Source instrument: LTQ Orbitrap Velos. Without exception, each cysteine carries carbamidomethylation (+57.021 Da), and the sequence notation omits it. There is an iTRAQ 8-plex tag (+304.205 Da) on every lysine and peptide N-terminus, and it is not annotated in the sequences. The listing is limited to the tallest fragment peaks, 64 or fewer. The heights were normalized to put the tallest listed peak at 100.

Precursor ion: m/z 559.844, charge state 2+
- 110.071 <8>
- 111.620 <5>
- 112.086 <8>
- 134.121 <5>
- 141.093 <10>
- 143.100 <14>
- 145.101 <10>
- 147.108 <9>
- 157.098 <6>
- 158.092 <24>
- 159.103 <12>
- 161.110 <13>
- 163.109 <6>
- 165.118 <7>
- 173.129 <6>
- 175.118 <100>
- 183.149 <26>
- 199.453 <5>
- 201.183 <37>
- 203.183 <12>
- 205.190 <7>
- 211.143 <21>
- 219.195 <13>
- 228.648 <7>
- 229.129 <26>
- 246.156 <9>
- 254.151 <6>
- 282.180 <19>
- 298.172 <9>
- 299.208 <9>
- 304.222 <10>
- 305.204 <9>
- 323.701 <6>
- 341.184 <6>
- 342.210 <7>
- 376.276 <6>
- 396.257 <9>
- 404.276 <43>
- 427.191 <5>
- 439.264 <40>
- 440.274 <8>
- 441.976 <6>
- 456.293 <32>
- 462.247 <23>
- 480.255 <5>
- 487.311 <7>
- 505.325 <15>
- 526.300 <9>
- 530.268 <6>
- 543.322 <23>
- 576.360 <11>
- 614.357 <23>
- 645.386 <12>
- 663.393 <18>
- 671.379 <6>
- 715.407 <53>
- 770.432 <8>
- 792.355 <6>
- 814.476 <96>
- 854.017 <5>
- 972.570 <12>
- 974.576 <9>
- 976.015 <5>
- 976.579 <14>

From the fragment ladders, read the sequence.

The precursor m/z of 559.844 at charge 2+ translates to a neutral mass of 1117.673 Da.

y series, read from the C-terminus, beginning at water plus a proton (19.018):
y1 175.118: +156.100 = R
y2 246.156: +71.038 = A
y4 456.293: +210.137 = possibly L/I + P
y5 543.322: +87.029 = S
y6 614.357: +71.035 = A
y7 715.407: +101.050 = T
Final y -> MH+: 403.27 = V with the terminal +304.21

Series: b; read from: N-terminus; start: a proton (1.007):
b1 404.276: +403.269 = V with the terminal +304.21
b2 505.325: +101.049 = T
b3 576.360: +71.035 = A
b4 663.393: +87.033 = S

So far the sequence reads VTAS{210.137}AR, with masses in place of the unread parts.

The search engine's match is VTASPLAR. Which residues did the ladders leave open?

PL accounts for the 210.137 gap (calc. 210.137).
Peptide mass: 1117.676 Da (calculated).

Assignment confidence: firm
Assignments: y1+ 175.118, y2+ 246.156, y4+ 456.293, y4++ 228.648, y5+ 543.322, y6+ 614.357, y7+ 715.407, b1+ 404.276, b2+ 505.325, b3+ 576.360, b4+ 663.393, y1-NH3+ 158.092, y2-NH3+ 229.129, y3-NH3+ 342.210, y4-NH3+ 439.264, y5-NH3+ 526.300, b2-H2O+ 487.311, b4-H2O+ 645.386, a1+ 376.276, int. PL-CO 183.149, int. PL 211.143, int. PLA 282.180, int. SPL 298.172, R-NH3 immonium 112.086, y4-NH3+ isotope 440.274